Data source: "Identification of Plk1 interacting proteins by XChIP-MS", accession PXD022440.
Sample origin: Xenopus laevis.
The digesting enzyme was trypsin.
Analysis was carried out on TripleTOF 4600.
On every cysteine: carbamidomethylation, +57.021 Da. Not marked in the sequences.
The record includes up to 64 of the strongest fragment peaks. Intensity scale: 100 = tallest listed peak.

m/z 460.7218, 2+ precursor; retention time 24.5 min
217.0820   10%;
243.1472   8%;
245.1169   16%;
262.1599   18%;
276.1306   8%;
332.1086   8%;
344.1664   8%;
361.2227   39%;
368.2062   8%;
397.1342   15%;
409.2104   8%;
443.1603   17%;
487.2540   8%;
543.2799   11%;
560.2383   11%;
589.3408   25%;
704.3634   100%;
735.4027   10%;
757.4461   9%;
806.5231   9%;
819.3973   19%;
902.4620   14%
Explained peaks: b2 (217.0820), b3 (332.1086), y6-17^2 (344.1664), y3 (361.2227), y5 (589.3408), y6 (704.3634), y7 (819.3973)
Leading candidate: TDDEVVSR 98%
PTMs: none
Error: +4.7 ppm
Explained intensity: 55%
Backbone bonds with an ion: 4 of 7
Residues the ladder does not order: E4-V5, V6-R8